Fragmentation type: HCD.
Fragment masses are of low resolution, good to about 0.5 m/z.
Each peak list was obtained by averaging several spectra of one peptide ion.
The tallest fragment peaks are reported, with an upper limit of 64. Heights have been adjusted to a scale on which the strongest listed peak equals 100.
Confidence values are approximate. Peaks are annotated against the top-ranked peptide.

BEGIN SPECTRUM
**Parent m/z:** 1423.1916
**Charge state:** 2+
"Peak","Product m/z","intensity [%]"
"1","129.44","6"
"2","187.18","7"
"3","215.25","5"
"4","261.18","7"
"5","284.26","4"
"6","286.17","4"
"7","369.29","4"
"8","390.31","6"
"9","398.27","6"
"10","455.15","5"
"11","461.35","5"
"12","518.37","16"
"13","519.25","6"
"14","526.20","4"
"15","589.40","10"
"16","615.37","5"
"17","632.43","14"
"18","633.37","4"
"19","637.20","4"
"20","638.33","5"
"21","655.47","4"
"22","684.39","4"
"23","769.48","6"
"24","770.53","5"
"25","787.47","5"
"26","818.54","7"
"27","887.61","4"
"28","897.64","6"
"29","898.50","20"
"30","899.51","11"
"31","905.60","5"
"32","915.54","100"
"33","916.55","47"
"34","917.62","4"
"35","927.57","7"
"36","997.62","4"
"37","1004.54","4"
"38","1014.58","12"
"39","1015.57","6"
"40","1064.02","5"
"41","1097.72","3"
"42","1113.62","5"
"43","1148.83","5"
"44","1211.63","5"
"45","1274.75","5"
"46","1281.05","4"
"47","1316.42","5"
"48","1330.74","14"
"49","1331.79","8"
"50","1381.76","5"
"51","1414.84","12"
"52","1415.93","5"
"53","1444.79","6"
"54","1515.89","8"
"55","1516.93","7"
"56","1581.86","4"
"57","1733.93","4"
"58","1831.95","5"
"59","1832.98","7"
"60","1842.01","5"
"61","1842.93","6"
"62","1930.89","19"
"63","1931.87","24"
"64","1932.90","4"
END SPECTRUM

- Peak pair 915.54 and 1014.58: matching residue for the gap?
  The two peaks differ by 99.04; this matches valine (V), residue mass 99.07.

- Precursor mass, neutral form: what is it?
  Multiplying (m/z − 1.00728) by 2 gives a neutral mass of 2844.369 Da.

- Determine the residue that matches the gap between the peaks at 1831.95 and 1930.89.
  The step is 98.94; valine (V) has residue mass 99.07 and matches it.

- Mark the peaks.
  261.18: y2 +NK
390.31: y3 +E
461.35: y4 +A
518.37: y5 +G
632.43: y6 +N
818.54: y7 +W
915.54: y8 +P
1014.58: y9 +V
1113.62: y10 +V
1330.74: y12 +GC[Carbamidomethyl]
1842.01: y16
1148.83: y21(2+)
1316.42: y24(2+) +ATY
215.25: b2 +TL
286.17: b3 +A
905.60: b9
1004.54: b10 +V
1515.89: b14
1831.95: b17 +GC[Carbamidomethyl]V
1930.89: b18 +V
615.37: y6-17
897.64: y8-18
898.50: y8-17
369.29: b4-18
589.40: b6-18
887.61: b9-18
187.18: a2
519.25: y5 iso1
633.37: y6 iso1
899.51: y8-17 iso1
916.55: y8 iso1
1015.57: y9 iso1
1331.79: y12 iso1
1516.93: b14 iso1
1842.93: y16 iso1
1931.87: b18 iso1

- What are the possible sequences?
  TLATYGINAVC[Carbamidomethyl]THLGC[Carbamidomethyl]VVPWNGAENK 99%